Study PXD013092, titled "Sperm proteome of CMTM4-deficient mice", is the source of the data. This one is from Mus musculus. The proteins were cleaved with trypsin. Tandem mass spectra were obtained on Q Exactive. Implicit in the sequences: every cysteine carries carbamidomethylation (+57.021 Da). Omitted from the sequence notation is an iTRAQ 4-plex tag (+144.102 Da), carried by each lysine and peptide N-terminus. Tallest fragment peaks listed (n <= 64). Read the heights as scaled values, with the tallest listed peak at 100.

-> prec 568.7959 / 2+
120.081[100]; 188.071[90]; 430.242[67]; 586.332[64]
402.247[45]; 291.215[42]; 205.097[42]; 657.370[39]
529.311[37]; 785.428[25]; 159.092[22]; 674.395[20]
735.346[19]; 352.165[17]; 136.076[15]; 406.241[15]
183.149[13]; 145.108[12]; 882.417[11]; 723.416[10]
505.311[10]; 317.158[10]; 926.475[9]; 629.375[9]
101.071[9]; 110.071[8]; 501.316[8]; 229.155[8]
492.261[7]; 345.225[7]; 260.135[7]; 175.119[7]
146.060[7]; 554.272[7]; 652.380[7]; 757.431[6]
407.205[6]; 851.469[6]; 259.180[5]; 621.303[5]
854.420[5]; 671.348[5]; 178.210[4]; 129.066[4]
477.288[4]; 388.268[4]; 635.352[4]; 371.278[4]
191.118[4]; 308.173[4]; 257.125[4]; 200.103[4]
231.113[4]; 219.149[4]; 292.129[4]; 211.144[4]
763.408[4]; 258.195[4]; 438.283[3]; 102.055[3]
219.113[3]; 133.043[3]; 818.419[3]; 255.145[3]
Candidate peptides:
  DGLVGAQFW, 0.99
Molecular formula: C51[13C]3H77N12[15N]O14
Calculated monoisotopic mass: 1135.5784 Da
Error: -1.0 ppm
Share of listed intensity explained: 56%
Bonds covered: 8 of 8
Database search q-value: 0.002
Precursor neutral mass: 1135.577 Da
Peptide ends: one end was not made by the enzyme
Stretches of unproven order: none
Marked peaks: 101.071 = imm Q, 120.081 = imm F, 129.066 = int GA, 145.108 = tag ion, 159.092 = imm W, 200.103 = int AQ, 205.097 = y1, 257.125 = int GAQ, 260.135 = b1, 317.158 = b2, 352.165 = y2, 402.247 = a3, 430.242 = b3, 501.316 = a4, 529.311 = b4, 586.332 = b5, 629.375 = a6, 657.370 = b6, 757.431 = a7, 785.428 = b7